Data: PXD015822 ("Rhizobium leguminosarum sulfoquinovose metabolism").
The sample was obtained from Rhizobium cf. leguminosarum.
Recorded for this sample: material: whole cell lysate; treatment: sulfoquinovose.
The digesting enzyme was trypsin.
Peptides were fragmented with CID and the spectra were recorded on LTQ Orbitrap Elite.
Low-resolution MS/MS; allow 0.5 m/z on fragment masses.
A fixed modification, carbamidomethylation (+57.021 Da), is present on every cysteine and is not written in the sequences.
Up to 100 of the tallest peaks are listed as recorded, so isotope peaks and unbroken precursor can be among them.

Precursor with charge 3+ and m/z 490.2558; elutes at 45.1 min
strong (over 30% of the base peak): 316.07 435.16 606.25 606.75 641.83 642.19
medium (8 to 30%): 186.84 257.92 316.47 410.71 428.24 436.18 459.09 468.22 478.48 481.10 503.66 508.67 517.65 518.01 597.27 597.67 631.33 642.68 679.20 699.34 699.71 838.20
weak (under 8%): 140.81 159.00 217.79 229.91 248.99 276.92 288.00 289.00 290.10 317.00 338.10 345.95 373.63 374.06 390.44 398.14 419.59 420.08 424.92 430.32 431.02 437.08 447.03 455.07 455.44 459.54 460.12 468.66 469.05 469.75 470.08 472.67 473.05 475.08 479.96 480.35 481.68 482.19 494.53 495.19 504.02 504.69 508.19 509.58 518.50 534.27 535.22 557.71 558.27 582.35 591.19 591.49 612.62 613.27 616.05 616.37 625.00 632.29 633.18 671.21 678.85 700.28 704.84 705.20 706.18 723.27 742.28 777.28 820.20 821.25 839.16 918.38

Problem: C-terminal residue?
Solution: R, that is, arginine.

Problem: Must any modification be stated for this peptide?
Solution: No reportable modification.

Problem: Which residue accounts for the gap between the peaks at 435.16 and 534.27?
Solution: Gap: 99.11 | Match: valine (V) | Residue mass: 99.07

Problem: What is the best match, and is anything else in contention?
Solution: ADAPRPDDPVFLR (99%)

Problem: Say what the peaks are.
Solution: y2 at 288.00; y3 at 435.16; y4 at 534.27; y5 at 631.33; y5 2+ at 316.07; y10 2+ at 606.25; y11 2+ at 641.83; y11 3+ at 428.24; y12 2+ at 699.71; b2 at 186.84; b3 at 257.92; b7 at 723.27; b8 at 838.20; b9 2+ at 468.22; b10 2+ at 517.65; y10-H2O 2+ at 597.27; b8-H2O 2+ at 410.71; b9-H2O 2+ at 459.09; b10-H2O 2+ at 508.67; a2 at 159.00; y3 13C at 436.18; y4 13C at 535.22; y5 13C at 632.29; b8 13C at 839.16

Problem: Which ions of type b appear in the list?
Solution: b2, b3, b7, b8, b9 and b10.